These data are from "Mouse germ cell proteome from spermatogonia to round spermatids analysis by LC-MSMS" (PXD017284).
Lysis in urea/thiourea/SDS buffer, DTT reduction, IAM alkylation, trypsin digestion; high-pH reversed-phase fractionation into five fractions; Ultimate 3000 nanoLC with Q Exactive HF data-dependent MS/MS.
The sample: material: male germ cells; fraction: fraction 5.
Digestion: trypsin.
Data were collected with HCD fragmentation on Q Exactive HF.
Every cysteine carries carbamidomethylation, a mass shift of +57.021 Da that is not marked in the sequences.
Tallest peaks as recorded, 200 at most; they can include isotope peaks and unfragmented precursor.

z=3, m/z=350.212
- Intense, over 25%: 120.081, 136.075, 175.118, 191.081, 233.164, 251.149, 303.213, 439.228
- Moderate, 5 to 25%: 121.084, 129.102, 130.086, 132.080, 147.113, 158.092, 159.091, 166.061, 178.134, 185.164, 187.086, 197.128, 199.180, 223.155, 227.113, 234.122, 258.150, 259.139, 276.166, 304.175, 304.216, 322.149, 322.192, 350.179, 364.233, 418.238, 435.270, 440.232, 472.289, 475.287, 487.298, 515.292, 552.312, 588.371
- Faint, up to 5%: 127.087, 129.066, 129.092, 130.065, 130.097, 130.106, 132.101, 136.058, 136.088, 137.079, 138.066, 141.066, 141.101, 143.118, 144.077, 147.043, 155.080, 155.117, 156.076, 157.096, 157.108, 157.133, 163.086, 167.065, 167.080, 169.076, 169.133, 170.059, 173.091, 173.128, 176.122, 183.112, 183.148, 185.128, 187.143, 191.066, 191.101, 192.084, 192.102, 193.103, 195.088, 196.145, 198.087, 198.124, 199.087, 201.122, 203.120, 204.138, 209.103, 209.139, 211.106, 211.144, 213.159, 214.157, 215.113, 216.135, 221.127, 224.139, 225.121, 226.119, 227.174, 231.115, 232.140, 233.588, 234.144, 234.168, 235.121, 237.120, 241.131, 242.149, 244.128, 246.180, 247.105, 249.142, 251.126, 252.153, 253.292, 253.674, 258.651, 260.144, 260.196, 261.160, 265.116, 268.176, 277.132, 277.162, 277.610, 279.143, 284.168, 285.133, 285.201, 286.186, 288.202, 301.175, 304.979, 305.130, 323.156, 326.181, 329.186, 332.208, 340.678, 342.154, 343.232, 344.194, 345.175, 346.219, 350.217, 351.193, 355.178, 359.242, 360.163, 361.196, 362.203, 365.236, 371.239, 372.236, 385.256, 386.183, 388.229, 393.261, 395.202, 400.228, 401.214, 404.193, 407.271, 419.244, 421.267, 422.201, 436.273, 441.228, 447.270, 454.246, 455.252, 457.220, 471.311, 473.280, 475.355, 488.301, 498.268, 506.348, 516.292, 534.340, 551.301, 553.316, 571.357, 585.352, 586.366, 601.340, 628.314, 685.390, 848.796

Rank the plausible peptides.
LHLAVPN[+0.9840]KR
Confidence: 99%

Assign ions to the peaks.
175.118 [y1], 303.213 [y2], 418.238 [y3], 515.292 [y4], 258.150 [y4++], 251.149 [b2], 364.233 [b3], 435.270 [b4], 534.340 [b5], 157.108 [y1-H2O], 158.092 [y1-NH3], 285.201 [y2-H2O], 286.186 [y2-NH3], 400.228 [y3-H2O], 401.214 [y3-NH3], 498.268 [y4-NH3], 346.219 [b3-H2O], 223.155 [a2], 176.122 [y1 13C], 252.153 [b2 13C], 258.651 [y4++ 13C], 304.216 [y2 13C], 365.236 [b3 13C], 419.244 [y3 13C], 436.273 [b4 13C], 516.292 [y4 13C]

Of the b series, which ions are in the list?
b2, b3, b4 and b5.